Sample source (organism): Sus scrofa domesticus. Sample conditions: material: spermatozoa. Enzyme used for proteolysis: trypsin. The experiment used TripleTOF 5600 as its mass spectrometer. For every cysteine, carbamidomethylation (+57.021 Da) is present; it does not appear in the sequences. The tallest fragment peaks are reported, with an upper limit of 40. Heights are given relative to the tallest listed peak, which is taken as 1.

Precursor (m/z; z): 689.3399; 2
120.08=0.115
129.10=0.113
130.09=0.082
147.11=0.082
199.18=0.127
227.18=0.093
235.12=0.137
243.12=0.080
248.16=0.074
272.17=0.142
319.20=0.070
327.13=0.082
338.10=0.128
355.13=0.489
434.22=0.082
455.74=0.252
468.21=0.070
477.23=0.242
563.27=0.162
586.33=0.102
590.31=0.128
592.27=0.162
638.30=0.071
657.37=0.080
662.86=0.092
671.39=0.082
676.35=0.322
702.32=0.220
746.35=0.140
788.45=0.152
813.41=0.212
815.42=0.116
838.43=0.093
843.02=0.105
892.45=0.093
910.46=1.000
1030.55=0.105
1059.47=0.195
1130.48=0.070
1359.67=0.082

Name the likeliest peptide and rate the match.
[Gln->pyro-Glu]-QNELPHLEDATK
Estimated probability: 90%

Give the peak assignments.
y1 147.11, y2 248.16, y3 319.20, y4 434.22, y5 563.27, y6 676.35, y7 813.41, y8 910.46, y8²⁺ 455.74, b3 355.13, b4 468.21, b6 702.32, b7 815.42, b9 1059.47, y1-H2O 129.10, y8-H2O 892.45, b3-NH3 338.10, a3 327.13, int(PHLED) 592.27

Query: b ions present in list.
b3, b4, b6, b7 and b9.

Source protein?
Fibrous sheath interacting protein 2 (FSIP2, A0A8W4FAN8), residues 838 to 849 (shared; other genes: 2).